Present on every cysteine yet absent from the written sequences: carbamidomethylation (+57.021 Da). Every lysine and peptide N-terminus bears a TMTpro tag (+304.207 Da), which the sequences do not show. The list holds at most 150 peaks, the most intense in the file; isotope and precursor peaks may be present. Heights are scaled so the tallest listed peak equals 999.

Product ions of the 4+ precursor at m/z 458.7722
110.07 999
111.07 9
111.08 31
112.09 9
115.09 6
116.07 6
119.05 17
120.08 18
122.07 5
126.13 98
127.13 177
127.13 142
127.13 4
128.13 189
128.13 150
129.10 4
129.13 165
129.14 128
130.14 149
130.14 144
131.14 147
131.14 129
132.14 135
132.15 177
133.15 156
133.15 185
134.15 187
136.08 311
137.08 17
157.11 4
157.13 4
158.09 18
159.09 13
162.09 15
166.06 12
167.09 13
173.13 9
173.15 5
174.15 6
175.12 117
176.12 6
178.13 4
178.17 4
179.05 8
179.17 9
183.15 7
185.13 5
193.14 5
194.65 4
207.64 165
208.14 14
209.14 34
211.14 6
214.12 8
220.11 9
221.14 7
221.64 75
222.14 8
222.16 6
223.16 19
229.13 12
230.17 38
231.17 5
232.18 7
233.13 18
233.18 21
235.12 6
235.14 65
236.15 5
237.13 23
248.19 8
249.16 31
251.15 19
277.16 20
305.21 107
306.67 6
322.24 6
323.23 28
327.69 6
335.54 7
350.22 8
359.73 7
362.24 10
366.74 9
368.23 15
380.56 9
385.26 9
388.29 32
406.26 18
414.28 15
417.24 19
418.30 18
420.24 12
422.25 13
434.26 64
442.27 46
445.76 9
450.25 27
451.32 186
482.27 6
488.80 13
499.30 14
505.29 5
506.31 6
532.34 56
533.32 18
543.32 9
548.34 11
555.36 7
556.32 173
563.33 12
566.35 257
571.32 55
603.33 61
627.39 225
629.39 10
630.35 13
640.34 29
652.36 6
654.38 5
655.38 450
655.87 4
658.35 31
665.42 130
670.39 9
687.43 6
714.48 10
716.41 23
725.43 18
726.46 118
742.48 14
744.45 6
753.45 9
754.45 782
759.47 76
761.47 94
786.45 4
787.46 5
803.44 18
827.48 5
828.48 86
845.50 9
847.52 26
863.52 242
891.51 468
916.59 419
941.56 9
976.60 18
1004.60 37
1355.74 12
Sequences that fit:
1. HGGVVHIYVDK [99%]
Formula: C72[13C]14H136N18[15N]4O21
Explained intensity: 78%
Bond coverage: 10 of 10
Source protein: RNA-binding protein 39 (RBM39, A0A9F2WEC2)
Organism: Python bivittatus
Neutral mass: 1831.060 Da
Assignments:
451.32 → y1+
566.35 → y2+
665.42 → y3+
828.48 → y4+
941.56 → y5+
442.27 → b1+
221.64 → b1++
499.30 → b2+
556.32 → b3+
655.38 → b4+
754.45 → b5+
891.51 → b6+
1004.60 → b7+
335.54 → b7+++
548.34 → y2-H2O+
414.28 → a1+
627.39 → a4+
726.46 → a5+
863.52 → a6+
976.60 → a7+
209.14 → int(VH-CO)
214.12 → int(GGV)
223.16 → int(HI-CO)
237.13 → int(VH)
249.16 → int(IY-CO)
251.15 → int(HI)
277.16 → int(IY)
350.22 → int(VHI)
110.07 → Imm-H
136.08 → Imm-Y
305.21 → whole tag
126.13 → tag reporter
127.13 → tag reporter
127.13 → tag reporter
127.13 → tag reporter
128.13 → tag reporter
128.13 → tag reporter
129.13 → tag reporter
129.14 → tag reporter
130.14 → tag reporter
130.14 → tag reporter
131.14 → tag reporter
131.14 → tag reporter
132.14 → tag reporter
132.15 → tag reporter
133.15 → tag reporter
133.15 → tag reporter
134.15 → tag reporter
111.08 → Imm-H iso1
137.08 → Imm-Y iso1
222.14 → b1++ iso1

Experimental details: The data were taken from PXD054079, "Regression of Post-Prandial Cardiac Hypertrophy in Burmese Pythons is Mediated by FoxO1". Biological source: Python bivittatus. Sample details: material: heart ventricle tissue; mixed: pooled feeding timepoints (TMT multiplex). Proteins were proteolysed with trypsin. Mass spectrometer: Q Exactive HF-X. Charge deconvolution was applied to those fragments whose charge was readable.